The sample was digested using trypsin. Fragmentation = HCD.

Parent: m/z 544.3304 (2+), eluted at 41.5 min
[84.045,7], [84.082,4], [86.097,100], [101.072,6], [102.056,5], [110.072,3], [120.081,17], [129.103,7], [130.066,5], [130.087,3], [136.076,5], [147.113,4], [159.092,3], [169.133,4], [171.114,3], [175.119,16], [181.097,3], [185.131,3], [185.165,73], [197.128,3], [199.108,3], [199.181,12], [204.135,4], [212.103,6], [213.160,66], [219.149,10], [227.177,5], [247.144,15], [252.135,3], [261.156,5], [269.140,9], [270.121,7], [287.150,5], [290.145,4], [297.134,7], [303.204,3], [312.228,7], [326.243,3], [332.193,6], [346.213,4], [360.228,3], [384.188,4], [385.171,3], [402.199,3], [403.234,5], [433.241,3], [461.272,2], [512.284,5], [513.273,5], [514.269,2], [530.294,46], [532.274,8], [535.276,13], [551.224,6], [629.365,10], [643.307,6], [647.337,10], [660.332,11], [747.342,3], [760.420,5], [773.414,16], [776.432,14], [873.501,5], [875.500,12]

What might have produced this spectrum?
VLVFVPTANK, very strong

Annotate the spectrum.
y1 = 147.113, y2 = 261.156, y3 = 332.193, y4 = 433.241, y5 = 530.294, y6 = 629.365, y7 = 776.432, y8 = 875.500, b2 = 213.160, b3 = 312.228, y1-H2O = 129.103, y1-NH3 = 130.087, y5-H2O = 512.284, y5-NH3 = 513.273, a2 = 185.165, internal VP-CO = 169.133, internal PT-CO = 171.114, internal PT-H2O = 181.097, internal VP = 197.128, internal PT = 199.108, internal VF-CO = 219.149, internal VF = 247.144, internal VFV = 346.213, internal LVF = 360.228, internal PTAN = 384.188, K-NH3 immonium = 84.082, L/I immonium = 86.097, F immonium = 120.081

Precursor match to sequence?
m/z calculated: 544.3291. Resulting error: +2.3 ppm.

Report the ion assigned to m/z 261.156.
m/z 261.156, ion y2, the last 2 residues (NK), charge 1+.